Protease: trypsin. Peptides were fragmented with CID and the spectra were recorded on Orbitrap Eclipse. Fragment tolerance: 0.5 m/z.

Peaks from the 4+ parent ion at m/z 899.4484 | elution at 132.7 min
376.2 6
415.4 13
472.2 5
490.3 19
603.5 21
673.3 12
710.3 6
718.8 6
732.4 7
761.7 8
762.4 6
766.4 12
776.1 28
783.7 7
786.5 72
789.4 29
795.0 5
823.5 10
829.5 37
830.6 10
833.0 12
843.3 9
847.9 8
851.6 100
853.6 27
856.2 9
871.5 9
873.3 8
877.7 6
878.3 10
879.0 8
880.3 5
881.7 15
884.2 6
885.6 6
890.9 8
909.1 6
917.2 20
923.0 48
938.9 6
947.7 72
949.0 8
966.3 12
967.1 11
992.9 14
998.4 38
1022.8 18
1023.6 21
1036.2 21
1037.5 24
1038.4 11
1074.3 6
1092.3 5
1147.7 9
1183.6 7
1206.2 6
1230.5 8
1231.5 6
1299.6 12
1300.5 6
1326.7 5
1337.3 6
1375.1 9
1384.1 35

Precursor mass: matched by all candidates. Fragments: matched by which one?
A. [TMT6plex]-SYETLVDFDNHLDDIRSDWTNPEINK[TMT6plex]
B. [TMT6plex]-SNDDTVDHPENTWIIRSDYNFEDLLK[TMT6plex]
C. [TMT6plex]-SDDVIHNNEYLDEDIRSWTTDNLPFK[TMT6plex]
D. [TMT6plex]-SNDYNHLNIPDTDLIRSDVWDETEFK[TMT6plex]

A fits best. b and y ion matches: 31 for A, 10 for B, 7 for C and 11 for D.

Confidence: 99%
Fragment annotation: 851.6 (y12^2); 947.7 (b14^2); 923.0 (b21^3); 998.4 (b23^3); 829.5 (y5); 1384.1 (b21^2); 789.4 (b18^3); 776.1 (b11^2); 853.6 (y19^3); 1037.5 (b7); 603.5 (y3); 1036.2 (b24^3); 490.3 (y2); 1022.8 (y15^2); 415.4 (y5^2); 966.3 (y14^2); 673.3 (y9^2); 766.4 (y17^3); 1299.6 (b9); 1038.4 (b7 iso1); 830.6 (y5 iso1); 823.5 (b5); 1230.5 (y8); 732.4 (y4); 376.2 (y1); 710.3 (b4); 909.1 (y13^2); 1337.3 (y20^2); 1206.2 (y18^2); 1231.5 (y8 iso1); 1300.5 (b9 iso1); 795.0 (y11^2); 1326.7 (b20^2)